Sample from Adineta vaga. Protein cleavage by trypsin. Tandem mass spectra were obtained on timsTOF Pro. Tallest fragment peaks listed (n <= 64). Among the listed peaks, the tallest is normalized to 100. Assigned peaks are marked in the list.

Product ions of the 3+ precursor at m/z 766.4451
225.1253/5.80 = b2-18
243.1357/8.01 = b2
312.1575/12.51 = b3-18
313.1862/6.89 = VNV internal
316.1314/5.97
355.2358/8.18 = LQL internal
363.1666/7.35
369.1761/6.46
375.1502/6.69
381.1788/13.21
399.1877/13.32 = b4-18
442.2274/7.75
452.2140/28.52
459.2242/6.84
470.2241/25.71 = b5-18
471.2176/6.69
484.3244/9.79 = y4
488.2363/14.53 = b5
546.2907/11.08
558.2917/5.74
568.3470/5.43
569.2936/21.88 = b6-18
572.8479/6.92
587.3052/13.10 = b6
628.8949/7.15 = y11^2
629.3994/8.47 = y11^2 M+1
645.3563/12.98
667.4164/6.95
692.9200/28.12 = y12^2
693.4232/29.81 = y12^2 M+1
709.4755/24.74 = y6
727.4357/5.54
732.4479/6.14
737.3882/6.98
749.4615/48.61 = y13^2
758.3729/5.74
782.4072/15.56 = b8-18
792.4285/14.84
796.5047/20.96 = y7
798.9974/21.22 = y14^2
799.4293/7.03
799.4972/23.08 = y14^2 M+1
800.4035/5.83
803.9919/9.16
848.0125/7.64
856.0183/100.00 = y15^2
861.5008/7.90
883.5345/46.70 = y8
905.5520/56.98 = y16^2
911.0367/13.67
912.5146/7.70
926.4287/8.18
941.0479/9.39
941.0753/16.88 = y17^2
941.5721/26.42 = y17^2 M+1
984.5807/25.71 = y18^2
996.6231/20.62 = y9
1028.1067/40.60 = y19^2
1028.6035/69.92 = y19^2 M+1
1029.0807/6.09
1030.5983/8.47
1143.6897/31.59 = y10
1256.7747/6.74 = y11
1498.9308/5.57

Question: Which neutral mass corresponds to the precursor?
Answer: M = (m/z − 1.00728) × 3 = 2296.313 Da.

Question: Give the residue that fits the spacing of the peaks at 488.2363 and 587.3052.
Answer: A residue mass of 99.0684, that of valine (V), matches the observed gap of 99.0689.

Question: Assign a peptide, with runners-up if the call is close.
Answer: ELSSAVNVLQLFISSPKPVLR (confident, 99%)